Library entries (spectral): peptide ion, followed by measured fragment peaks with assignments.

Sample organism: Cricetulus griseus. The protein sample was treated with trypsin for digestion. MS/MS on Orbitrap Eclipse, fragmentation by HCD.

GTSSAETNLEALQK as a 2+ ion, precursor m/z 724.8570
    157.061[125]
    158.092[462]
    159.076[327] (b2)
    171.076[80]
    183.076[103] (int(AE-H2O))
    186.087[408]
    201.086[144] (int(AE))
    210.086[176]
    228.097[530] (b3-H2O)
    243.108[86]
    253.092[75]
    257.161[101] (y2-H2O)
    258.145[189] (y2-NH3)
    270.108[95] (int(SAE-H2O))
    275.171[241] (y2)
    281.052[83]
    288.119[94] (int(SAE))
    297.120[118]
    299.062[93]
    310.177[252]
    315.129[180] (b4-H2O)
    341.145[84]
    351.130[85]
    368.157[204]
    386.165[193] (b5-H2O)
    388.256[284] (y3)
    420.223[136]
    421.208[144]
    438.233[206]
    459.291[423] (y4)
    497.193[80]
    515.207[81] (b6-H2O)
    529.260[74]
    549.794[96] (y10-H2O++)
    551.317[86]
    588.337[404] (y5)
    608.338[426]
    628.315[76]
    636.824[75] (y12-H2O++)
    701.417[306] (y6)
    707.323[91]
    711.333[125]
    716.352[99] (precursor-NH3++)
    721.422[287]
    815.463[384] (y7)
    816.478[176]
    836.450[306]
    874.399[153]
    916.507[999] (y8)
    947.479[169]
    964.505[247]
    973.479[71]
    1027.546[185] (y9-H2O)
    1045.549[904] (y9)
    1074.521[96]
    1075.531[100]
    1093.544[192]
    1116.589[457] (y10)
    1203.620[246] (y11)
    1207.599[126]
    1264.617[322]
    1265.605[193]
    1290.650[161] (y12)
    1345.637[96]
Estimated confidence: 90%

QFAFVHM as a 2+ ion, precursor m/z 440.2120
    101.071[48] (a1)
    104.053[29] (Imm-M)
    110.071[339] (Imm-H)
    120.080[299] (Imm-F)
    129.102[47]
    130.086[23]
    132.102[53]
    136.076[31]
    141.066[65]
    143.117[162]
    147.112[32]
    159.076[142]
    169.134[43]
    171.112[20]
    174.055[23]
    175.120[22]
    185.164[22]
    186.089[41]
    187.071[493]
    191.119[33]
    197.128[40]
    201.124[38]
    212.103[102]
    219.113[30]
    226.155[32]
    229.119[46]
    230.130[56]
    231.112[249]
    237.135[40]
    240.098[43]
    244.093[22]
    248.139[48] (a2)
    255.135[19]
    258.123[31] (b2-H2O)
    259.108[29] (b2-NH3)
    269.108[31] (y2-H2O)
    287.116[264] (y2)
    302.650[18] (y5++)
    309.119[171]
    312.155[26]
    327.129[999]
    329.158[21] (b3-H2O)
    349.150[31]
    356.679[50] (b6-H2O++)
    365.688[23] (b6++)
    366.184[22]
    384.202[42] (int(FVH))
    386.184[95] (y3)
    394.209[24]
    395.191[28]
    412.218[60]
    427.243[23]
    431.207[94] (precursor-H2O++)
    448.235[18]
    455.241[36] (int(AFVH))
    476.227[84] (b4-H2O)
    533.253[81] (y4)
    547.303[25]
    575.298[98] (b5-H2O)
    604.292[110] (y5)
    653.376[28]
    700.367[18]
    751.352[19] (y6)
    782.418[19]
Estimated confidence: 99%